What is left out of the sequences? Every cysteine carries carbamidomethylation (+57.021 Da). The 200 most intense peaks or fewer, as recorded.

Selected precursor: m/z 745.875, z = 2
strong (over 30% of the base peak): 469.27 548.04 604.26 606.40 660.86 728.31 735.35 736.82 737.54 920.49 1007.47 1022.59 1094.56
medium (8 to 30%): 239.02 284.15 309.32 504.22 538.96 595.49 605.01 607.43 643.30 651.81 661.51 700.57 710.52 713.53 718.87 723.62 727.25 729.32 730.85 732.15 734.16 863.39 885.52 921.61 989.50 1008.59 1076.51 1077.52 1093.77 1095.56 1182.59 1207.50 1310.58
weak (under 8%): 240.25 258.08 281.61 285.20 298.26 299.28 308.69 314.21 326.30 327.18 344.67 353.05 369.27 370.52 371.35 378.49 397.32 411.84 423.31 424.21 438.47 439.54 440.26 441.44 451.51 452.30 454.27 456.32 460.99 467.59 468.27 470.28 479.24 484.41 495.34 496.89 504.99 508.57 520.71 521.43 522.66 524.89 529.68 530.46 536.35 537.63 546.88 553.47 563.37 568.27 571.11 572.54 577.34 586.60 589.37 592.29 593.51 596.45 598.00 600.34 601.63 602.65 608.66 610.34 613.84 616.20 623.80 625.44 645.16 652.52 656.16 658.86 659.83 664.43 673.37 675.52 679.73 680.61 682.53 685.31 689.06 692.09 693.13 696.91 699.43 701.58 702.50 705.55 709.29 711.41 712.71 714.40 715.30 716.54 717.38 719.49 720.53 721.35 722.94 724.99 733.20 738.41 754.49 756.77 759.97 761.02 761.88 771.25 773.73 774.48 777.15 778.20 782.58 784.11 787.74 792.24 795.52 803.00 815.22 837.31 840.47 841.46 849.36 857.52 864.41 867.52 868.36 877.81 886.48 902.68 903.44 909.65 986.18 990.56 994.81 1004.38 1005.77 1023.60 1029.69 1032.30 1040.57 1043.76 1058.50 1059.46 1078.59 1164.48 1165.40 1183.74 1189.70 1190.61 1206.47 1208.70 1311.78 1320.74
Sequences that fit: {"AVLLSSGQEHCQR[Label:13C(6)]": "99%"}
Chemical formula: C54[13C]6H101N21O21S
Calculated monoisotopic mass: 1489.7403 Da
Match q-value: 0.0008
Source protein: Integrin alpha-11 (Itga11, P61622)
Taxon: Mus musculus
Residues the ladder does not order: none
Interpreted peaks: [(284.15, "b3"), (309.32, "y2"), (369.27, "a4"), (397.32, "b4"), (469.27, "y3"), (470.28, "y3 isotope"), (484.41, "b5"), (504.22, "y8++"), (538.96, "y9-H2O++"), (548.04, "y9++"), (595.49, "y10-H2O++"), (604.26, "y10++"), (606.40, "y4"), (607.43, "y4 isotope"), (610.34, "b7-H2O"), (651.81, "y11-H2O++"), (660.86, "y11++"), (710.52, "y12++"), (735.35, "y5"), (736.82, "precursor-H2O++"), (857.52, "a9"), (863.39, "y6"), (864.41, "y6 isotope"), (867.52, "b9-H2O"), (868.36, "b9-H2O isotope"), (885.52, "b9"), (886.48, "b9 isotope"), (903.44, "y7-NH3"), (920.49, "y7"), (921.61, "y7 isotope"), (989.50, "y8-H2O"), (990.56, "y8-H2O isotope"), (1007.47, "y8"), (1008.59, "y8 isotope"), (1022.59, "b10"), (1023.60, "b10 isotope"), (1076.51, "y9-H2O"), (1094.56, "y9"), (1095.56, "y9 isotope"), (1182.59, "b11"), (1183.74, "b11 isotope"), (1207.50, "y10"), (1310.58, "b12"), (1311.78, "b12 isotope"), (1320.74, "y11")]

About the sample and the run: The specimen is from Mus musculus. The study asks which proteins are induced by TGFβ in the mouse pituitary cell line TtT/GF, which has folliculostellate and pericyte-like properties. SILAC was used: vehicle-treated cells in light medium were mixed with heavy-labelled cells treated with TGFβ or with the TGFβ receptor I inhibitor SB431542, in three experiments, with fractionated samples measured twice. Recorded for this sample: strain: TtT/GF; material: cultured cells; silac mix: vehicle (light) and TGFβ (heavy); fraction: fraction 16. The protease used was trypsin. Instrument of acquisition: LTQ Orbitrap. Expect fragment mass errors of up to 0.5 m/z.